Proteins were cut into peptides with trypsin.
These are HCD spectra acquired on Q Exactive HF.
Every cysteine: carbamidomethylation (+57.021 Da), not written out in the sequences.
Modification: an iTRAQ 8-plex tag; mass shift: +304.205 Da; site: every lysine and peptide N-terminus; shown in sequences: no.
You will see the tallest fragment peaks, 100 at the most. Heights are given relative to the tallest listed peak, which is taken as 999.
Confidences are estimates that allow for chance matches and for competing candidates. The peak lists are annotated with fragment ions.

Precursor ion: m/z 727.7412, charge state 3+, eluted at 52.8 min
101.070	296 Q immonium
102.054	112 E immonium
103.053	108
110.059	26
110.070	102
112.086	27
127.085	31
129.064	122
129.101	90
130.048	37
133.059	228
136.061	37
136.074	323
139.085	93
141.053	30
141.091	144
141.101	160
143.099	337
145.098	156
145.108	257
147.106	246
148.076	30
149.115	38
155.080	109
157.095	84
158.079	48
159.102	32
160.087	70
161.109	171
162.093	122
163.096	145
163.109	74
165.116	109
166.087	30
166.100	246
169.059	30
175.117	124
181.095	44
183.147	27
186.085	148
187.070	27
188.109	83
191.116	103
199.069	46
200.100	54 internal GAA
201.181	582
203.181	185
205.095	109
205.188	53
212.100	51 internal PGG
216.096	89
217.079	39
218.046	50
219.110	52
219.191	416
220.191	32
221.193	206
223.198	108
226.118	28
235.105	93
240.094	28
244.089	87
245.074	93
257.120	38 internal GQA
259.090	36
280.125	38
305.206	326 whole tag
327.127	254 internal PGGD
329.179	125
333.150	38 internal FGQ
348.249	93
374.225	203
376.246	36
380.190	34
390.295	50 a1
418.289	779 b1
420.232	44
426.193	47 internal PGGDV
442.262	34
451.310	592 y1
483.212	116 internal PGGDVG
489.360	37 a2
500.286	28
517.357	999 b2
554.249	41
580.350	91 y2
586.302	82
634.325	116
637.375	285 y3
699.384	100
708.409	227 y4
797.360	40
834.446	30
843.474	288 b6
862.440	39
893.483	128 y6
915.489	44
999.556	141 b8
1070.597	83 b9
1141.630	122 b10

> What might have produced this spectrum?
1. IVPGGDVGAAFGQAGEK - 0.99